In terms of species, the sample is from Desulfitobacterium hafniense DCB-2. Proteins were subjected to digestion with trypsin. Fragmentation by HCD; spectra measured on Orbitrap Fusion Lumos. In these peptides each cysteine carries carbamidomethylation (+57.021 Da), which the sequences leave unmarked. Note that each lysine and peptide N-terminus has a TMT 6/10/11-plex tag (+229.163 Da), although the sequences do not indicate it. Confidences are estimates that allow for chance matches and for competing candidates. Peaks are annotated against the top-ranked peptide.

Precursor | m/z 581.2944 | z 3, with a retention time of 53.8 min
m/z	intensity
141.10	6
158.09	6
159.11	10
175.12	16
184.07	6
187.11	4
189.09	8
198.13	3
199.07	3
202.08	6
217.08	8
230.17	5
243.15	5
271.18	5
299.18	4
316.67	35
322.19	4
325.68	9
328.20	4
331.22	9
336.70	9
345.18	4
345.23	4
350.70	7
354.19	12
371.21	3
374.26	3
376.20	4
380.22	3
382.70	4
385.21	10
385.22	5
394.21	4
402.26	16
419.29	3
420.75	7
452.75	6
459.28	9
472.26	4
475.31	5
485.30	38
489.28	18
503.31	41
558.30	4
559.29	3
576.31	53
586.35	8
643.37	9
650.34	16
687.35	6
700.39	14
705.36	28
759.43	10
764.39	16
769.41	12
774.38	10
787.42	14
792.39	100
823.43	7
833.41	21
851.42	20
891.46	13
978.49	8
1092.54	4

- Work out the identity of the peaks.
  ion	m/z
y1 +R	175.12
y3 +GL	345.23
y5 +SG	489.28
y6 +S	576.31
y7 +E	705.36
y8 +S	792.39
y9 +V	891.46
y10 +S	978.49
y12 +GG	1092.54
b1 +T	331.22
b2 +A	402.26
b3 +T	503.31
b4 +M(+15.99)	650.34
b6 +GG	764.39
b7 +S	851.42
y1-17	158.09
y2-17	271.18
y3-17	328.20
y4-17	385.22
y5-17	472.26
y6-18	558.30
y6-17	559.29
y7-18	687.35
y8-18	774.38
b3-18	485.30
b4-64	586.35
b5-64	643.37
b6-64	700.39
b7-64	787.42
b7-18	833.41
a2	374.26
a3	475.31
a7	823.43
int. SV-28	159.11
int. GGS-18	184.07
int. SV	187.11
int. SE-28	189.09
int. SE-18	199.07
int. GGS	202.08
int. SE	217.08
intact tag	230.17

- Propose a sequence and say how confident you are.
  1. TATM(+15.99)GGSVSESSGGLR (secure)

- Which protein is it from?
  FAD linked oxidase domain protein (Dhaf_4518, B8FWM1), residues 139 to 154.